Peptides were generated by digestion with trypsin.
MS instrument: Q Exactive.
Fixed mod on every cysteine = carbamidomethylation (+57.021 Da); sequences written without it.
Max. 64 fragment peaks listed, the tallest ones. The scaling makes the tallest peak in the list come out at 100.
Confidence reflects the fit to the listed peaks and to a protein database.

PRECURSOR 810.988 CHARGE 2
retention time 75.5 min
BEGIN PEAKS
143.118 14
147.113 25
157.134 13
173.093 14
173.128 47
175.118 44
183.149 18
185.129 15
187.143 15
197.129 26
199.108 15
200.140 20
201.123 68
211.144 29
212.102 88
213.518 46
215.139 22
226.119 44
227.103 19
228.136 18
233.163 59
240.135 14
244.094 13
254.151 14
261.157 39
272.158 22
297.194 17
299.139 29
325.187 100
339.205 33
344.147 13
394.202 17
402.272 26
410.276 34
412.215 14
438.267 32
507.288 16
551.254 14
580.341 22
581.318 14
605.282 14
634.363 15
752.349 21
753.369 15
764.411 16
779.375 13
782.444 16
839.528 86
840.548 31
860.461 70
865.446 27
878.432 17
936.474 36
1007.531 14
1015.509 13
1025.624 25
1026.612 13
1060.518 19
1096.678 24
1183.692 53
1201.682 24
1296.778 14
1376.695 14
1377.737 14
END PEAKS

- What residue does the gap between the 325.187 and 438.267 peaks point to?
  A residue mass of 113.084, that of leucine or isoleucine (L/I), matches the observed gap of 113.080.

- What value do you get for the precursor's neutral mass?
  Mass (neutral) 1619.961 Da, computed as (m/z − 1.00728) × 2.

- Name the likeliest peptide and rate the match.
  LPNISASVPQLVAAIK
Estimated confidence: very strong, 99%

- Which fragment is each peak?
  147.113 -> y1 | 183.149 -> a2 | 211.144 -> b2 | 254.151 -> internal-ISA-H2O | 272.158 -> internal-ISA | 297.194 -> a3 | 325.187 -> b3 | 339.205 -> internal-PQL | 402.272 -> y4 | 410.276 -> a4 | 412.215 -> internal-PNIS | 438.267 -> b4 | 507.288 -> b5-H2O | 580.341 -> internal-PQLVAA | 782.444 -> b8 | 839.528 -> y8 | 1025.624 -> y10 | 1096.678 -> y11 | 1183.692 -> y12 | 1201.682 -> b12-H2O | 1296.778 -> y13

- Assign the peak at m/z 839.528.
  The ion at m/z 839.528 is y8, corresponding to the last 8 residues (PQLVAAIK), charge 1+.

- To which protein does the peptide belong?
  Isocitrate dehydrogenase [NADP] 2 (icd-2, O53611), residues 85 to 100.

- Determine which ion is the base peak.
  It is b3 at m/z 325.187: the first 3 residues (LPN), charge 1+.